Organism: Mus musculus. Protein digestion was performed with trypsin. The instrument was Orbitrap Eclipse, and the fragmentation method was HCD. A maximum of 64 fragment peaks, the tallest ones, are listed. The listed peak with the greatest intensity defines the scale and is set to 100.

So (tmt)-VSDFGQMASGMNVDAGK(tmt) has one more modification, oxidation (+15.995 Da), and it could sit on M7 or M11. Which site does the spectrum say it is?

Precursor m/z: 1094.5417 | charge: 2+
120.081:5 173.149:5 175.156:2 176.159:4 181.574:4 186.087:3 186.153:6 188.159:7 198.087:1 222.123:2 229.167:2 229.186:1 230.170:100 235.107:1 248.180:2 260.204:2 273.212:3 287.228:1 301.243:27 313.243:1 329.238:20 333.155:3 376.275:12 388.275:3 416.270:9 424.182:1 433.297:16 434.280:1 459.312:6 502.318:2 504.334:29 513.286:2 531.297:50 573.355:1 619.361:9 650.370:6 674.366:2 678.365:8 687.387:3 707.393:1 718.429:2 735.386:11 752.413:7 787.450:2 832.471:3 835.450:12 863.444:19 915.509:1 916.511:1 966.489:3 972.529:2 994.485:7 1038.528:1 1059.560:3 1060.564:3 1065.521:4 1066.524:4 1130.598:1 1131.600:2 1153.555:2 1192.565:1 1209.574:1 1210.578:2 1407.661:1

The modification sits at M11, so the peptide is (tmt)-VSDFGQMASGM(ox)NVDAGK(tmt). b7 at 994.485, b8 at 1065.521 and b10 at 1209.574 can be explained by M11 but not by M7.

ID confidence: 99%
Peak identities:
376.28,y1
433.30,y2
504.33,y3
619.36,y4
718.43,y5
832.47,y6
329.24,b1
416.27,b2
531.30,b3
678.37,b4
735.39,b5
863.44,b6
994.49,b7
1065.52,b8
1209.57,b10
915.51,y7-CH4SO
972.53,y8-CH4SO
1059.56,y9-CH4SO
1130.60,y10-CH4SO
513.29,b3-H2O
301.24,a1
388.28,a2
650.37,a4
707.39,a5
835.45,a6
966.49,a7
186.09,int. GQ
333.16,int. FGQ
120.08,imm. F
230.17,tag ion
916.51,y7-CH4SO M+1
1060.56,y9-CH4SO M+1
1066.52,b8 M+1
1131.60,y10-CH4SO M+1
1210.58,b10 M+1